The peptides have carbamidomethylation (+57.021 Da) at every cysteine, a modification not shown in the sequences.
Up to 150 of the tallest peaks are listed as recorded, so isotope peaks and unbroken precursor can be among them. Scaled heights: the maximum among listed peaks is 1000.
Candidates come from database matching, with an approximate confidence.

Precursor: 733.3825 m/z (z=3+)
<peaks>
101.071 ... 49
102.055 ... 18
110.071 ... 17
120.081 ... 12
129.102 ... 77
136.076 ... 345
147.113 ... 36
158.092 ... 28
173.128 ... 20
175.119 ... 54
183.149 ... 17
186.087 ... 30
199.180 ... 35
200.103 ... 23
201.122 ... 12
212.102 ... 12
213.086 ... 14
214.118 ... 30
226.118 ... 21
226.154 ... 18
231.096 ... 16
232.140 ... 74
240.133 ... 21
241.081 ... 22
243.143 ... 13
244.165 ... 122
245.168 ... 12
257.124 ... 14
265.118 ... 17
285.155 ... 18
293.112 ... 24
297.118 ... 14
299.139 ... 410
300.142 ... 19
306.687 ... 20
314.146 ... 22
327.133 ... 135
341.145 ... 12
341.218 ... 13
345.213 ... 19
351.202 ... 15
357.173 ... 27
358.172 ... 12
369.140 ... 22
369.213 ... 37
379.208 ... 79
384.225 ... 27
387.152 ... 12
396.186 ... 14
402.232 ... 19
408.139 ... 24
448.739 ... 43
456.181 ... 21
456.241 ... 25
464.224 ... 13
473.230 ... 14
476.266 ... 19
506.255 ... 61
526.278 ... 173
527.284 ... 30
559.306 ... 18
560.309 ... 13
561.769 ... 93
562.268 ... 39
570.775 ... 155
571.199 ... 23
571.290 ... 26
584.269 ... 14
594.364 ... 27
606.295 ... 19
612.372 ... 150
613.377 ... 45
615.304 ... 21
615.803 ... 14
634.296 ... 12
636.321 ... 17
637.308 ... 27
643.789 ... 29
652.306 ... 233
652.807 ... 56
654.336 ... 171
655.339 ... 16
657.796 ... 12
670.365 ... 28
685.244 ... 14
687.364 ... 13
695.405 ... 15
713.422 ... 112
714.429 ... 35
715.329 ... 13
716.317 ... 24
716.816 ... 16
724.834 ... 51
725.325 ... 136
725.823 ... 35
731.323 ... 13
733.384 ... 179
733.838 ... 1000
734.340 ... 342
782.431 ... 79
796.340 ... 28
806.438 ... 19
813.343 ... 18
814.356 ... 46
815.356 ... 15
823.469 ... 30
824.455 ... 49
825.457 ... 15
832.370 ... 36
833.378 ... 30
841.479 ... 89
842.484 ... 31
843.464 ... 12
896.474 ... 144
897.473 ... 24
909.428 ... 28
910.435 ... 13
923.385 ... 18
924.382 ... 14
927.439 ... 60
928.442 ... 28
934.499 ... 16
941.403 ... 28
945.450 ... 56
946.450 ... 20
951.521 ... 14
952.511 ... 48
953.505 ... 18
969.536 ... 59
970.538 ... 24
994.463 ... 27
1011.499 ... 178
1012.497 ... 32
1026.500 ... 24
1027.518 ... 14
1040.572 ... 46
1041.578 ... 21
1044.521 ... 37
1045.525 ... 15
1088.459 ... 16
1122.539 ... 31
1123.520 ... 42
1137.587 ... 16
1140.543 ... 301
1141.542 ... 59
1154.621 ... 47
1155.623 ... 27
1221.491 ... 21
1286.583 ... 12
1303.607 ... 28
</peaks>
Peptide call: EEQKSETLVNAQQTPLGTPK [almost certain, 99%]
Mods: none | Chemical formula: C93H156N26O35 | Calculated monoisotopic mass: 2197.1226 Da | Intensity explained: 33% | Bonds covered: 14 of 19 | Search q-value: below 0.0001 | From protein: Paralemmin-1 (Palm, Q9Z0P4) | Position in protein: 128-147 | Taxon: Mus musculus | Order not fixed by the main ion series: E1-Q3, K4-E6, P15-L16
Annotated peaks:
147.113,y1
244.165,y2
345.213,y3
402.232,y4
612.372,y6
306.687,y6^2
713.422,y7
841.479,y8
969.536,y9
1040.572,y10
1154.621,y11
387.152,b3
731.323,b6
832.370,b7
945.450,b8
473.230,b8^2
1044.521,b9
615.304,b11^2
129.102,y1-H2O
226.154,y2-H2O
384.225,y4-H2O
594.364,y6-H2O
695.405,y7-H2O
823.469,y8-H2O
824.455,y8-NH3
951.521,y9-H2O
952.511,y9-NH3
476.266,y9-H2O^2
1137.587,y11-NH3
241.081,b2-H2O
369.140,b3-H2O
584.269,b5-H2O
814.356,b7-H2O
927.439,b8-H2O
464.224,b8-H2O^2
1140.543,b10-H2O
570.775,b10-H2O^2
606.295,b11-H2O^2
102.055,a1
231.096,a2
733.384,precursor^3
285.155,VNA internal
314.146,NAQ internal
358.172,QQT internal
369.213,TPLG internal
101.071,imm(Q)
245.168,y2 isotope
613.377,y6 isotope
615.803,b11^2 isotope
714.429,y7 isotope
815.356,b7-H2O isotope
825.457,y8-NH3 isotope
833.378,b7 isotope
842.484,y8 isotope
928.442,b8-H2O isotope
946.450,b8 isotope
970.538,y9 isotope
1041.578,y10 isotope
1045.525,b9 isotope
1141.542,b10-H2O isotope
1155.623,y11 isotope
Looks chimeric with: YYEDNKQFFGR (2+, m/z 733.84): y1 175.119, y2 232.140, b2 327.133, y3 379.208, y4 526.278, y5 654.336, b5 685.244, y6 782.431, b6 813.343, y7 896.474, b7 941.403, y8 1011.499, y10 1303.607

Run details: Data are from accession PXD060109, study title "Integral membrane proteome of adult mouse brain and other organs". The origin of the sample is Mus musculus. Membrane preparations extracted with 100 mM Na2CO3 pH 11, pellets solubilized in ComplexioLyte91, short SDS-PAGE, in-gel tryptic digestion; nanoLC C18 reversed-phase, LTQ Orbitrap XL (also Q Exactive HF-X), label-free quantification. Sample details: genotype: wild type; material: forebrain; extract: integral membrane fraction (carbonate-extracted); time: adult. The protease here was trypsin.